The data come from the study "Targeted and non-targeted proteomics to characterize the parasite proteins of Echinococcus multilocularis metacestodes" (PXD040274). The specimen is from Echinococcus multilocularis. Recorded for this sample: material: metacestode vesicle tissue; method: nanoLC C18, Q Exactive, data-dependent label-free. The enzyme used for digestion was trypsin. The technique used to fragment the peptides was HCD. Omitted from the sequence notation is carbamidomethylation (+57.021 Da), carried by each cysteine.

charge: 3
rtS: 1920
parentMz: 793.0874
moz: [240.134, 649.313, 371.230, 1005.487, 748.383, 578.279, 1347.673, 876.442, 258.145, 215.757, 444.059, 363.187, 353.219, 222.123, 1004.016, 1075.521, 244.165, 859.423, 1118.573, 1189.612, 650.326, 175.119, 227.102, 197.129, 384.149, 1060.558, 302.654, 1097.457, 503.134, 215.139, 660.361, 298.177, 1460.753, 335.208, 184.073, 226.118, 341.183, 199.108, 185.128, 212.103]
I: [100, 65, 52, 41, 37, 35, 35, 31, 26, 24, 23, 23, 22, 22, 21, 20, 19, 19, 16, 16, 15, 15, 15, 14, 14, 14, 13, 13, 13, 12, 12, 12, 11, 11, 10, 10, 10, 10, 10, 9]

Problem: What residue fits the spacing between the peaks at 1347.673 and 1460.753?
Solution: For a gap of 113.080, the match is leucine or isoleucine (L/I), with residue mass 113.084.

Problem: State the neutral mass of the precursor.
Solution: Subtract 1.00728 from the m/z and multiply the result by 3: 2376.240 Da.

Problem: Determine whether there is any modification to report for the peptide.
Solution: None to report.

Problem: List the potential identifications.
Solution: EKITTTDKLGTALEQVASQSEK, 0.99

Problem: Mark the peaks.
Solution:
- 363.187: y3
- 578.279: y5
- 649.313: y6
- 748.383: y7
- 876.442: y8
- 1005.487: y9
- 1118.573: y10
- 1189.612: y11
- 1347.673: y13
- 1460.753: y14
- 1004.016: y19^2
- 1060.558: y20^2
- 258.145: b2
- 371.230: b3
- 859.423: y8-NH3
- 240.134: b2-H2O
- 353.219: b3-H2O
- 185.128: internal AL
- 197.129: internal IT-H2O
- 215.139: internal IT

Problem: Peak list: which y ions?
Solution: y3, y5, y6, y7, y8, y9, y10, y11, y13, y14, y19 and y20.

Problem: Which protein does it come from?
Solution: Antigen 6 (Adama6, Q24901), residues 33 to 54; it is shared, with other genes numbering 2.

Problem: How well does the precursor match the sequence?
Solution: That is an error of +0.8 ppm, since the calculated m/z is 793.0867.

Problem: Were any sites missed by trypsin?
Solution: Yes, 2; the enzyme did not cut after K2 and K8.